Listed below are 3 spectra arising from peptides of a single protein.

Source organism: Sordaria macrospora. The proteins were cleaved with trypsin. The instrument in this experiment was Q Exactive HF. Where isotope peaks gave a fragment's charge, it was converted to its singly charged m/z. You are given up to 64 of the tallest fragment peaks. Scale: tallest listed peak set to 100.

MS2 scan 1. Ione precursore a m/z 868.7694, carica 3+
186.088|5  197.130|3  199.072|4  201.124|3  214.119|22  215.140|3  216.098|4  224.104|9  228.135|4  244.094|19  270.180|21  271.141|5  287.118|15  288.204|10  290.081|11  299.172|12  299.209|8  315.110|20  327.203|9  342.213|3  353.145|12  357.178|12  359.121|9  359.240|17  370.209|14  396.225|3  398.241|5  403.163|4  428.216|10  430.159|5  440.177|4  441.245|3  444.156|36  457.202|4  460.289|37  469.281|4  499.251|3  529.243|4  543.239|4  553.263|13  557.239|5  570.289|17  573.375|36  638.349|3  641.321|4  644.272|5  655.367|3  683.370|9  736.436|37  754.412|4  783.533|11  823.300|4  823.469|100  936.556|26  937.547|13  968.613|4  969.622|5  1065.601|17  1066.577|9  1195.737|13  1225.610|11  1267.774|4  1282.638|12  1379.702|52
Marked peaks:
| m/z | ion |
|---|---|
| 288.204 | y(2) |
| 359.240 | y(3) |
| 460.289 | y(4) |
| 573.375 | y(5) |
| 736.436 | y(6) |
| 823.469 | y(7) |
| 936.556 | y(8) |
| 1065.601 | y(9) |
| 1282.638 | y(11) |
| 214.119 | b(3) |
| 327.203 | b(4) |
| 441.245 | b(5) |
| 570.289 | b(6) |
| 683.370 | b(7) |
| 754.412 | b(8) |
| 1225.610 | b(12) |
| 342.213 | y(3)-NH3 |
| 553.263 | b(6)-NH3 |
| 299.209 | a(4) |
| 186.088 | internal AN |
| 197.130 | internal IT-H2O |
| 201.124 | internal IS |
| 215.140 | internal IT |
| 216.098 | internal NE-CO |
| 228.135 | internal IN |
| 244.094 | internal NE |
| 290.081 | internal C[+57.0215]E |
| 299.172 | internal AIN |
| 357.178 | internal INE |
| 359.121 | internal NED |
| 370.209 | internal AAIN |
| 403.163 | internal C[+57.0215]EI |
| 428.216 | internal AINE |
| 430.159 | internal ANED |
| 444.156 | internal PGC[+57.0215]E |
| 557.239 | internal PGC[+57.0215]EI |
| 644.272 | internal PGC[+57.0215]EIS |
Sequence: AAAINEIANEDLPGC[+57.0215]EISYITAIR
Match confidence: 99%

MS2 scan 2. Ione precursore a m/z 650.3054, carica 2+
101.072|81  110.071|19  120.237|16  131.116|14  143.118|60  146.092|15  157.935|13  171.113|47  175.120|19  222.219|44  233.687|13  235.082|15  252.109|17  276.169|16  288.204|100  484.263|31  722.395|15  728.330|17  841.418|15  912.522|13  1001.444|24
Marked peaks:
| m/z | ion |
|---|---|
| 175.120 | y(1) |
| 276.169 | y(2) |
| 484.263 | y(4) |
| 728.330 | y(6) |
| 841.418 | y(7) |
| 1001.444 | y(8) |
| 171.113 | b(2) |
| 143.118 | a(2) |
| 101.072 | imm. Q |
| 110.071 | imm. H |
Sequence: VAQC[+57.0215]IEDHATR
Match confidence: 90%

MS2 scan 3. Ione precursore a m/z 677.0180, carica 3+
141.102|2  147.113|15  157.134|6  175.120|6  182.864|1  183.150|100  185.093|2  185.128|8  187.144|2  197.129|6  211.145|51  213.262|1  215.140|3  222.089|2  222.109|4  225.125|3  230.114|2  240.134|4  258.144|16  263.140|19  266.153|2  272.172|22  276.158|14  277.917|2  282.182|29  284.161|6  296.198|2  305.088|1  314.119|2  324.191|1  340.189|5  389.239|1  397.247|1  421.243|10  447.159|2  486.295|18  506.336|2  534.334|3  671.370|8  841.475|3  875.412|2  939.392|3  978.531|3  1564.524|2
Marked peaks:
| m/z | ion |
|---|---|
| 147.113 | y(1) |
| 276.158 | y(2) |
| 389.239 | y(3) |
| 486.295 | y(4) |
| 671.370 | y(7) |
| 841.475 | y(9) |
| 978.531 | y(10) |
| 225.125 | b(2) |
| 324.191 | b(3) |
| 421.243 | b(4) |
| 534.334 | b(5) |
| 258.144 | y(2)-H2O |
| 197.129 | a(2) |
| 296.198 | a(3) |
| 506.336 | a(5) |
| 282.182 | internal PLA |
| 340.189 | internal PIE |
Sequence: [-17.0265]-QLVPLAPSM[+15.9949]DHGLGGAPIEK
Match confidence: 99%

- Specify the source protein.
  non-specific serine/threonine protein kinase (SMACR_02237, A0A8S8ZFS3).

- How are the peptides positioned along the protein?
  VAQCIEDHATR (656-666), QLVPLAPSMDHGLGGAPIEK (680-699), AAAINEIANEDLPGCEISYITAIR (849-872).

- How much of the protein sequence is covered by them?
  55/972 residues (6%).